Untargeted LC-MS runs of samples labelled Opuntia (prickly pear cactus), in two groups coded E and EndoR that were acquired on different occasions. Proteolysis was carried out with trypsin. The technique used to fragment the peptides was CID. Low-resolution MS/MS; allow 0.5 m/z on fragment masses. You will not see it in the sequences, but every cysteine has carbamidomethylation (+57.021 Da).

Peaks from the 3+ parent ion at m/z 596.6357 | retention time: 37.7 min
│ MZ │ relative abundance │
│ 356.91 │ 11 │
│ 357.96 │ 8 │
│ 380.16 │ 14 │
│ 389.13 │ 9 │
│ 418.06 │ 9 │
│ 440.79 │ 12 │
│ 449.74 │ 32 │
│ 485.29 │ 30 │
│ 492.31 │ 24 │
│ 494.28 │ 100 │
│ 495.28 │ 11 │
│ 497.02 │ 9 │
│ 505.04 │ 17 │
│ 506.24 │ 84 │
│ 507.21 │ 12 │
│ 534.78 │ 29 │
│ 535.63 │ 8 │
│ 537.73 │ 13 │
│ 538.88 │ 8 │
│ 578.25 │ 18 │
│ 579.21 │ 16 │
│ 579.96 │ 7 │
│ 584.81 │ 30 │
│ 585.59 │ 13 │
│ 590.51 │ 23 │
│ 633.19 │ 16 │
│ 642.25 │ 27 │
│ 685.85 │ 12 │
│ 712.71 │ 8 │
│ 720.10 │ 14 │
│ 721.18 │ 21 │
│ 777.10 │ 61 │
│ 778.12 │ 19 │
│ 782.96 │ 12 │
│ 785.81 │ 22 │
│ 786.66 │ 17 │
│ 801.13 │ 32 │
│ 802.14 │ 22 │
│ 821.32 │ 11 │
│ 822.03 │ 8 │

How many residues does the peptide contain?
Its length is 18 residues.

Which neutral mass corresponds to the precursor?
1786.885 Da [(m/z − 1.00728) × 3].

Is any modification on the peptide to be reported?
No, nothing to report.

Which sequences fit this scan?
GVHLSGYSPLGSQSAEAK (prob. 99%)

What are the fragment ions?
389.13: y8^2 or b4-H2O, 418.06: y4, 449.74: b9^2, 494.28: y10^2, 505.04: y5, 506.24: b10^2, 534.78: b11^2, 537.73: y11^2, 578.25: b12^2, 590.51: parent-H2O^3, 633.19: y6, 642.25: b13^2, 685.85: b14^2, 720.10: y7, 721.18: b15^2, 777.10: y8, 778.12: y8+i, 785.81: b16^2, 801.13: b8, 821.32: b17^2